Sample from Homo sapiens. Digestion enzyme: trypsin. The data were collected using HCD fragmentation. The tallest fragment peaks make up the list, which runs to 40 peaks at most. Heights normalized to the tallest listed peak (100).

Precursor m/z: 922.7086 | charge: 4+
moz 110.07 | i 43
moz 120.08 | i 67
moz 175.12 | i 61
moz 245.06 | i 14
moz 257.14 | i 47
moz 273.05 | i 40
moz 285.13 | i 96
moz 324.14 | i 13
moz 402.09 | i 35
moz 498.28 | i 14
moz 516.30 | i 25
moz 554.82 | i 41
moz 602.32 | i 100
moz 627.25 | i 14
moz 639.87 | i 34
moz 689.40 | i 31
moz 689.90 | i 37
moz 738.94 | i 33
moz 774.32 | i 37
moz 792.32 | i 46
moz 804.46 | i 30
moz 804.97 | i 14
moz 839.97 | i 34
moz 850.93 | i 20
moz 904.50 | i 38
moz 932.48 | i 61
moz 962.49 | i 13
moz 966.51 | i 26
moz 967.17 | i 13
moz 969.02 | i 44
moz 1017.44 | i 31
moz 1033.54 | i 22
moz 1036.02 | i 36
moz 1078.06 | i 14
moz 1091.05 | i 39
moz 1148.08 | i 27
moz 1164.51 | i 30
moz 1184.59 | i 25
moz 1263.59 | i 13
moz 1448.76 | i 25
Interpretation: HFTDGSFPAGFVLQLFSHTQLRGPDSKDSPKDR
Confidence in the match: 90%
Competing matches: none found
Theoretical neutral mass: 3686.8230 Da; Mass error: -4.8 ppm; Share of listed intensity explained: 52%; Bond coverage: 8 of 32; Protein match: Spindlin interactor and repressor of chromatin-binding protein (SPINDOC, Q9BUA3); Residues: 264-296; Species: Homo sapiens; Measured neutral mass: 3686.805 Da; Order not fixed by the main ion series: H1-F2, T3-F7, P8-G10, V12-L15, F16-D25, S26-D28, S29-D32
Fragment annotation: imm H = 110.07, imm F = 120.08, y1 = 175.12, a2 = 257.14, b2 = 285.13, y5 = 602.32, b6-H2O = 627.25, b7-H2O = 774.32, b7 = 792.32, y8 = 932.48, b10 = 1017.44, y18 2+ = 1036.02, y20-NH3 2+ = 1148.08, b11 = 1164.51, y26 2+ = 1448.76